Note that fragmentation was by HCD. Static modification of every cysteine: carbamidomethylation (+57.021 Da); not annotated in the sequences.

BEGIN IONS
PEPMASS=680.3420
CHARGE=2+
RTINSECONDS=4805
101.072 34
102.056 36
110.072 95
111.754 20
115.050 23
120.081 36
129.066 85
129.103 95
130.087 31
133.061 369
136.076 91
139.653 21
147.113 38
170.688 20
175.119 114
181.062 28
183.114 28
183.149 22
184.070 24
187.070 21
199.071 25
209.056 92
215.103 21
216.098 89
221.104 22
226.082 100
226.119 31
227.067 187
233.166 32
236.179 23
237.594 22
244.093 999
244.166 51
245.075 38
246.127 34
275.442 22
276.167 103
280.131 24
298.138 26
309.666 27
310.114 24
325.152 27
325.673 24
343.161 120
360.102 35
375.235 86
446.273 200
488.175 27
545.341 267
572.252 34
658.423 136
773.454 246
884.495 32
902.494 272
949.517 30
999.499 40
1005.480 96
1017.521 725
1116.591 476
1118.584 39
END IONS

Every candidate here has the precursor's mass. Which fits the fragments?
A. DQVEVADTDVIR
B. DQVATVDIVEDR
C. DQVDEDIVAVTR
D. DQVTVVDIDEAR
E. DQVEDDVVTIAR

Answer: C (DQVDEDIVAVTR).

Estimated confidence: 99%
Peak annotations: imm. Q = 101.072, imm. E = 102.056, y1 = 175.119, internal VD = 215.103, a2 = 216.098, b2-H2O = 226.082, b2-NH3 = 227.067, b2 = 244.093, internal DE = 245.075, y2 = 276.167, b3-H2O = 325.152, b3 = 343.161, internal DED = 360.102, y3 = 375.235, y4 = 446.273, y5 = 545.341, y6 = 658.423, y7 = 773.454, y8 = 902.494, y9 = 1017.521, y10 = 1116.591